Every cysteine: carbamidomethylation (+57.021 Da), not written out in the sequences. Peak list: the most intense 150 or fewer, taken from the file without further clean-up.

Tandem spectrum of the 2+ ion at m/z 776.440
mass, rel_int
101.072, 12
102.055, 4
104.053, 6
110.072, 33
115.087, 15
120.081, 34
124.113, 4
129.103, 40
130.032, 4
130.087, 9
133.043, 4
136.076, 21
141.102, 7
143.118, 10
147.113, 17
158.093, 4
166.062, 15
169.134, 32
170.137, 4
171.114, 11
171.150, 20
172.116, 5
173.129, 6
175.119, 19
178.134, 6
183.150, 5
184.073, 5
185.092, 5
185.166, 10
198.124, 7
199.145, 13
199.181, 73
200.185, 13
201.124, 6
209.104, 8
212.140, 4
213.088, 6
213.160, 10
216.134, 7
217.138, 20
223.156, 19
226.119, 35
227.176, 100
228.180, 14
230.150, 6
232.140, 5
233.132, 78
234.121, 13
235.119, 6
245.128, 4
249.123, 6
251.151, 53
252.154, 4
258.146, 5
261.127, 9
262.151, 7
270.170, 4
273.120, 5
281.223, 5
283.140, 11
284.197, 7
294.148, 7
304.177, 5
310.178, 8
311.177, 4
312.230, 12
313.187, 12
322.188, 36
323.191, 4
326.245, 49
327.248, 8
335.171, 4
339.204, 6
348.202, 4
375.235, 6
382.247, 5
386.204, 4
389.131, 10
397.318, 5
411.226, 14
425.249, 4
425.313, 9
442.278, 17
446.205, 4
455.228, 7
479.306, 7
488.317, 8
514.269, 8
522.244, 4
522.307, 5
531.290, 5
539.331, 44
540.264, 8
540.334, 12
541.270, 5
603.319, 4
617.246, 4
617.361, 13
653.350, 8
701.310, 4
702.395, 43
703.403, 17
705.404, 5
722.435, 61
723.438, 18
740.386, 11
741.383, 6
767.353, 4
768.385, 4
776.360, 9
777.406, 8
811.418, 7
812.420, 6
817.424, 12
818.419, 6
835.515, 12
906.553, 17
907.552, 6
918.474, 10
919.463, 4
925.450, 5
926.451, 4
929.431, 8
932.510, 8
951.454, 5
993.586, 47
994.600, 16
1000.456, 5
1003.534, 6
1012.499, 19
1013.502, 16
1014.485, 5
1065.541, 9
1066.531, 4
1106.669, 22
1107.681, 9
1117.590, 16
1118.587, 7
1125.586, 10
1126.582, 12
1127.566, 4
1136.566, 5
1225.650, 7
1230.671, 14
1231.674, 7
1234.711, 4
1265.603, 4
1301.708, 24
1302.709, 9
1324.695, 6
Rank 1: YGPQLSAIPHLLSR
Certainty: 0.99
Monoisotopic mass: 1550.8569 Da
Matched intensity: 16%
Backbone bonds with an ion: 9 of 13
Protein match: Cleavage and polyadenylation specificity factor subunit 5 (NCU09014, Q7S0R9)
Protein positions: 205-218
Organism: Neurospora crassa
Observed mass: 1550.865 Da
Residues whose order the peaks leave open: Y1-Q4, P9-H10
Explained peaks: 175.12 -> y1, 262.15 -> y2, 375.24 -> y3, 488.32 -> y4, 722.44 -> y6, 835.52 -> y7, 906.55 -> y8, 993.59 -> y9, 1106.67 -> y10, 446.21 -> b4, 158.09 -> y1-NH3, 705.40 -> y6-NH3, 101.07 -> immonium Q, 110.07 -> immonium H, 136.08 -> immonium Y, 723.44 -> y6 iso1, 907.55 -> y8 iso1, 1107.68 -> y10 iso1

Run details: In terms of species, the sample is from Neurospora crassa. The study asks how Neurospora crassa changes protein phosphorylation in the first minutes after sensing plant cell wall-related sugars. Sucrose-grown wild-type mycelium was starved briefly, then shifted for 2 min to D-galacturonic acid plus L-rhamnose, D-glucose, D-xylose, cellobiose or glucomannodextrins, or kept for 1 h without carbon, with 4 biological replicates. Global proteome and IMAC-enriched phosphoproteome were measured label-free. The sample: strain: FGSC 2489; genotype: wild type; medium: Vogel's salts, pre-grown on 2% sucrose; treatment: D-xylose; dose: 2 mM; time: 2 minute. Enzyme: trypsin. Measurements were performed with Q Exactive as the instrument.